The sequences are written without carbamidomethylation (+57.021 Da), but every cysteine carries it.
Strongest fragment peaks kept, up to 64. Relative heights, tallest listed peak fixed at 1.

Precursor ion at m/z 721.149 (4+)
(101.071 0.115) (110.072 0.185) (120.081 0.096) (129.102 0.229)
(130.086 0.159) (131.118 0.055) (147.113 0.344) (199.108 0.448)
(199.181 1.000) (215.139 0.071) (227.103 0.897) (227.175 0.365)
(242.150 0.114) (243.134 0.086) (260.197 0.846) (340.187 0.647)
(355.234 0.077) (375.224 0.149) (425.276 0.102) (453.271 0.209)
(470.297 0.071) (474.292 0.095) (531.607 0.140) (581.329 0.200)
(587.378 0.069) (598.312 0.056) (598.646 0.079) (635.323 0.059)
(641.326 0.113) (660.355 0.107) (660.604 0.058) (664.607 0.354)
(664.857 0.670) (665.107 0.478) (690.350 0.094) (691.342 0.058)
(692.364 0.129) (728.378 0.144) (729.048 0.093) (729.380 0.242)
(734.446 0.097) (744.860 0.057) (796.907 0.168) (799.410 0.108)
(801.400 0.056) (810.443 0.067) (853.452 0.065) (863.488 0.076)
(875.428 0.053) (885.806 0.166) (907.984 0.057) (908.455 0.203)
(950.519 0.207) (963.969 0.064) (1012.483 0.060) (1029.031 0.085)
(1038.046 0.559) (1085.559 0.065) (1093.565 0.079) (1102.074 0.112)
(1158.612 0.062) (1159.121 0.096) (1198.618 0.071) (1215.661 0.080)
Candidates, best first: {"LLPELLQPYTERVEHLSEFLVDIK": 0.99}
Modified residues: none; Chemical formula: C134H213N31O39; Intensity explained: 81%; Cleavages seen: 15 of 23; Protein: Bifunctional coenzyme A synthase (COASY, Q13057); Protein positions: 236-259; Residues whose order the peaks leave open: P8-Y9, T10-L16
Annotated peaks: 147.113 -> y1 | 260.197 -> y2 | 375.224 -> y3 | 474.292 -> y4 | 587.378 -> y5 | 734.446 -> y6 | 863.488 -> y7 | 950.519 -> y8 | 907.984 -> y15++ | 1038.046 -> y17++ | 692.364 -> y17+++ | 1102.074 -> y18++ | 1158.612 -> y19++ | 810.443 -> y20+++ | 853.452 -> y21+++ | 885.806 -> y22+++ | 664.607 -> y22++++ | 227.175 -> b2 | 453.271 -> b4 | 129.102 -> y1-H2O | 130.086 -> y1-NH3 | 1029.031 -> y17-H2O++ | 1093.565 -> y18-NH3++ | 199.181 -> a2 | 425.276 -> a4 | 199.108 -> internal PE-CO | 215.139 -> internal EL-CO | 227.103 -> internal PE | 242.150 -> internal LQ | 243.134 -> internal EL | 340.187 -> internal LPE | 355.234 -> internal LLQ | 581.329 -> internal PELLQ | 101.071 -> imm(Q) | 110.072 -> imm(H) | 120.081 -> imm(F) | 664.857 -> y22++++ iso1 | 665.107 -> y22++++ iso2 | 1159.121 -> y19++ iso1

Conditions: Sample: Homo sapiens. Experimental condition: method: Q Exactive, LC-MS/MS. Digestion was done with trypsin. Fragmentation: HCD.